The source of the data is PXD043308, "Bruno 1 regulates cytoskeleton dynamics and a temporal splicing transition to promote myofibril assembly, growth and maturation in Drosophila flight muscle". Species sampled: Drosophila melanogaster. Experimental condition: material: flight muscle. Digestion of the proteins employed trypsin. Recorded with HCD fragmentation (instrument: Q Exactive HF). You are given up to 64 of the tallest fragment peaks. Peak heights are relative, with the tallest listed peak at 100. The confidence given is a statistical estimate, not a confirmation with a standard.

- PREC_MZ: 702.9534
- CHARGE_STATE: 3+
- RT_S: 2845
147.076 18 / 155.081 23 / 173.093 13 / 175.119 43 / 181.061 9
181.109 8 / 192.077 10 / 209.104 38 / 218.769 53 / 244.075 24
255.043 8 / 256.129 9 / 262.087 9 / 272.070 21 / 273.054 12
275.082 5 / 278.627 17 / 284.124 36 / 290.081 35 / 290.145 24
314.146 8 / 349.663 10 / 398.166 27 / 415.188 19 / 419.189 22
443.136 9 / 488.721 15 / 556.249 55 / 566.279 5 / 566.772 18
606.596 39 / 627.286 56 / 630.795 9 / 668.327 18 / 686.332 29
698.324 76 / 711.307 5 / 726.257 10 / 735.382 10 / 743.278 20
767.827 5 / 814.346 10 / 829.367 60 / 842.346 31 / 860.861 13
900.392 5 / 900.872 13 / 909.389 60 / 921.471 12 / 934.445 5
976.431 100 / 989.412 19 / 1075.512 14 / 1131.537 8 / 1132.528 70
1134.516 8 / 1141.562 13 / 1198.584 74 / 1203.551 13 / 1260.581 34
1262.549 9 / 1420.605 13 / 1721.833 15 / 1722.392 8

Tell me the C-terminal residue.
R (arginine).

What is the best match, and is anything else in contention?
  EC(cam)PGENC(cam)GAGVFMAAHEDR (0.99)

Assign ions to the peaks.
mz,ion
155.081,internal PG
175.119,y1
181.109,internal AH-CO
209.104,internal AH
262.087,a2
272.070,b2-H2O
275.082,internal NC(cam)
278.627,y4 2+
284.124,internal PGE
290.081,b2
290.145,y2
314.146,y5 2+
349.663,y6 2+
398.166,internal PGEN
415.188,y7 2+
419.189,y3
488.721,y8 2+
556.249,y4
566.772,y10 2+
606.596,y17 3+
627.286,y5
630.795,y12 2+
698.324,y6
767.827,y14 2+
829.367,y7
860.861,y16 2+
900.392,y17-H2O 2+
900.872,y17-NH3 2+
909.389,y17 2+
976.431,y8
989.412,y18 2+
1075.512,y9
1132.528,y10
1203.551,y11
1260.581,y12
1420.605,y13